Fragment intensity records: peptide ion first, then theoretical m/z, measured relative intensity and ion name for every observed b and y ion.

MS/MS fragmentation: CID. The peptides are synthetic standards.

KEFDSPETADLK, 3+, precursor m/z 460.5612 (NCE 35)
147.113: 76 = y1
188.116: 13 = y3++
203.110: 4 = b3++
258.145: 54 = b2
260.197: 476 = y2
274.158: 232 = y5++
304.140: 129 = b5++
338.679: 208 = y6++
352.666: 99 = b6++
375.224: 144 = y3
387.206: 1000 = y7++
405.213: 94 = b3
417.187: 706 = b7++
430.722: 185 = y8++
446.261: 281 = y4
467.711: 121 = b8++
488.235: 37 = y9++
503.230: 81 = b9++
520.240: 412 = b4
547.309: 603 = y5
560.743: 227 = b10++
561.769: 54 = y10++
607.272: 712 = b5
617.285: 264 = b11++
626.291: 80 = y11++
676.351: 212 = y6
704.325: 14 = b6
773.404: 146 = y7
833.368: 114 = b7
860.436: 8 = y8
934.415: 14 = b8

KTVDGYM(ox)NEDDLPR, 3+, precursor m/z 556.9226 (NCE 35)
165.113: 1 = b3++
175.119: 23 = y1
193.132: 6 = y3++
230.150: 18 = b2
250.645: 5 = y4++
251.137: 3 = b5++
272.172: 347 = y2
308.158: 20 = y5++
329.218: 62 = b3
332.669: 6 = b6++
372.680: 16 = y6++
385.256: 172 = y3
406.186: 291 = b7++
429.701: 127 = y7++
444.245: 106 = b4
463.208: 73 = b8++
500.283: 368 = y4
501.267: 116 = b5
503.219: 150 = y8++
527.729: 731 = b9++
585.243: 345 = b10++
613.261: 74 = y10++
615.310: 1000 = y5
642.756: 191 = b11++
664.330: 285 = b6
670.775: 119 = y11++
699.298: 196 = b12++
720.309: 21 = y12++
744.352: 104 = y6
747.824: 15 = b13++
770.833: 29 = y13++
811.365: 180 = b7
858.395: 183 = y7
925.408: 53 = b8
1005.431: 7 = y8
1054.451: 10 = b9
1168.494: 1 = y9
1169.478: 2 = b10
1225.515: 1 = y10
1284.505: 8 = b11

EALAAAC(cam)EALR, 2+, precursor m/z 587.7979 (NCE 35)
175.119: 40 = y1
201.087: 61 = b2
288.203: 149 = y2
314.171: 102 = b3
324.660: 4 = y5++
359.240: 89 = y3
360.179: 21 = y6++
385.208: 121 = b4
395.697: 15 = y7++
431.216: 69 = y8++
456.245: 173 = b5
487.758: 422 = y9++
488.283: 422 = y4
523.277: 7 = y10++
527.282: 142 = b6
648.313: 605 = y5
687.313: 45 = b7
719.350: 1000 = y6
790.388: 824 = y7
816.356: 37 = b8
861.425: 439 = y8
887.393: 124 = b9
974.509: 68 = y9
1000.477: 111 = b10
1045.546: 2 = y10

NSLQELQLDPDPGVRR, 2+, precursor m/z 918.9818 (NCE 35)
315.166: 11 = b3
331.220: 17 = y2
430.288: 13 = y3
443.225: 34 = b4
456.238: 15 = y8++
487.310: 12 = y4
572.267: 91 = b5
584.363: 1000 = y5
633.352: 59 = y11++
685.352: 152 = b6
699.390: 36 = y6
796.442: 845 = y7
813.410: 146 = b7
818.444: 140 = y14++
861.960: 127 = y15++
926.494: 151 = b8
1024.553: 64 = y9
1041.521: 521 = b9
1138.574: 27 = b10
1152.612: 128 = y10
1253.601: 315 = b11
1265.696: 75 = y11
1350.654: 6 = b12
1394.739: 5 = y12
1407.675: 8 = b13
1506.743: 13 = b14
1522.797: 3 = y13
1635.881: 1 = y14
1662.845: 20 = b15

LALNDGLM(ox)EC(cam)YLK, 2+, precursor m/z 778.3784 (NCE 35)
260.197: 31 = y2
298.213: 38 = b3
412.255: 82 = b4
423.260: 103 = y3
430.188: 6 = y6++
515.241: 3 = y8++
527.282: 252 = b5
572.754: 20 = y9++
583.291: 220 = y4
584.304: 73 = b6
629.776: 131 = y10++
686.318: 1000 = y11++
697.388: 61 = b7
712.333: 278 = y5
721.836: 121 = y12++
844.423: 31 = b8
859.369: 489 = y6
972.453: 136 = y7
973.466: 106 = b9
1029.474: 726 = y8
1133.497: 36 = b10
1144.501: 365 = y9
1258.544: 387 = y10
1296.560: 31 = b11
1371.628: 52 = y11
1409.644: 105 = b12
1442.665: 5 = y12

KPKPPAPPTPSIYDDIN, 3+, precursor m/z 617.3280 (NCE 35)
226.155: 8 = b2
246.145: 15 = y2
310.200: 13 = b6++
354.250: 2 = b3
358.726: 3 = b7++
361.172: 4 = y3
407.253: 3 = b8++
457.777: 84 = b9++
476.199: 13 = y4
506.303: 1 = b10++
548.355: 1 = b5
549.819: 22 = b11++
606.361: 167 = b12++
619.393: 1 = b6
639.262: 26 = y5
687.893: 125 = b13++
716.445: 1 = b7
745.406: 70 = b14++
752.346: 3 = y6
802.920: 1000 = b15++
812.914: 19 = y15++
813.498: 19 = b8
839.378: 2 = y7
861.441: 43 = y16++
914.546: 5 = b9
936.431: 18 = y8
1037.479: 1 = y9
1098.631: 1 = b11
1134.531: 1 = y10
1231.584: 6 = y11

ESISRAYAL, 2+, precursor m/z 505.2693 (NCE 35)
203.139: 1000 = y2
217.082: 46 = b2
330.166: 32 = b3
340.690: 1 = y6++
366.202: 269 = y3
397.232: 97 = y7++
404.203: 38 = b7++
417.198: 97 = b4
437.239: 121 = y4
439.722: 617 = b8++
440.748: 13 = y8++
573.299: 75 = b5
593.341: 157 = y5
644.336: 166 = b6
680.373: 356 = y6
793.457: 130 = y7
807.400: 610 = b7
878.437: 373 = b8
880.489: 12 = y8

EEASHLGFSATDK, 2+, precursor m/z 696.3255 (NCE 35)
259.092: 23 = b2
262.140: 75 = y2
330.130: 28 = b3
334.156: 5 = b6++
363.177: 139 = y7++
363.187: 139 = y3
417.162: 29 = b4
434.225: 90 = y4
436.201: 9 = b8++
479.717: 6 = b9++
488.248: 205 = y9++
515.235: 31 = b10++
521.257: 249 = y5
531.764: 130 = y10++
554.221: 121 = b5
567.283: 527 = y11++
631.804: 166 = y12++
667.305: 446 = b6
668.325: 293 = y6
724.326: 78 = b7
725.346: 1000 = y7
838.430: 538 = y8
871.394: 164 = b8
958.427: 50 = b9
975.489: 281 = y9
1029.464: 48 = b10
1062.521: 165 = y10
1130.511: 54 = b11
1133.559: 72 = y11
1245.538: 141 = b12
1262.601: 3 = y12

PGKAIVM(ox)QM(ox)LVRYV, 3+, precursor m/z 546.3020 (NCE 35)
155.081: 3 = b2
219.129: 10 = y3++
234.152: 9 = b5++
281.150: 68 = y2
283.176: 93 = b3
325.205: 145 = y5++
354.214: 57 = b4
357.204: 83 = b7++
398.723: 67 = y6++
421.234: 79 = b8++
437.251: 444 = y3
462.752: 216 = y7++
467.298: 201 = b5
494.751: 200 = b9++
536.270: 1000 = y8++
536.319: 1000 = y4
551.293: 20 = b10++
566.366: 251 = b6
585.804: 130 = y9++
600.828: 86 = b11++
642.346: 20 = y10++
649.403: 591 = y5
678.878: 290 = b12++
713.401: 135 = b7
741.912: 94 = y12++
760.410: 281 = b13++
770.423: 183 = y13++
796.439: 202 = y6
841.460: 36 = b8
924.497: 130 = y7
988.495: 12 = b9
1071.533: 13 = y8
1101.579: 2 = b10
1170.601: 7 = y9
1200.648: 2 = b11
1283.685: 1 = y10

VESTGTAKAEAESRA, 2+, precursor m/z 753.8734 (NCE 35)
229.118: 23 = b2
246.156: 17 = y2
316.150: 21 = b3
333.188: 303 = y3
367.177: 9 = y7++
417.198: 13 = b4
423.222: 9 = b9++
431.225: 17 = y8++
462.231: 44 = y4
466.743: 17 = y9++
474.219: 4 = b5
517.267: 22 = y10++
523.262: 7 = b11++
533.268: 207 = y5
545.778: 105 = y11++
575.267: 15 = b6
596.302: 142 = y12++
631.299: 169 = b13++
639.818: 1000 = y13++
646.304: 42 = b7
662.310: 191 = y6
704.339: 86 = y14++
709.350: 338 = b14++
733.348: 424 = y7
774.399: 39 = b8
845.436: 63 = b9
861.442: 378 = y8
932.480: 267 = y9
974.479: 145 = b10
1033.527: 106 = y10
1045.516: 21 = b11
1090.549: 281 = y11
1174.559: 174 = b12
1191.596: 32 = y12
1261.591: 26 = b13
1278.628: 71 = y13
1407.671: 2 = y14

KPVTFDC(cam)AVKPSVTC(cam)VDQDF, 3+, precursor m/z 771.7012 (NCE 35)
281.113: 88 = y2
325.223: 26 = b3
409.172: 69 = y3
426.271: 10 = b4
460.221: 7 = b8++
509.755: 70 = b9++
524.199: 170 = y4
573.802: 128 = b10++
622.329: 24 = b11++
623.267: 72 = y5
648.300: 88 = y11++
665.845: 40 = b12++
688.366: 539 = b6
697.835: 114 = y12++
733.353: 30 = y13++
783.298: 69 = y6
845.918: 267 = b15++
848.397: 24 = b7
870.882: 24 = y15++
884.345: 145 = y7
895.452: 1000 = b16++
919.434: 127 = b8
944.416: 18 = y16++
952.966: 247 = b17++
983.414: 54 = y8
994.940: 35 = y17++
1016.995: 498 = b18++
1018.503: 524 = b9
1074.509: 700 = b19++
1093.001: 445 = y19++
1146.598: 23 = b10
1167.499: 180 = y10
1243.650: 5 = b11
1295.594: 28 = y11
1330.682: 6 = b12
1394.662: 4 = y12
1530.798: 5 = b14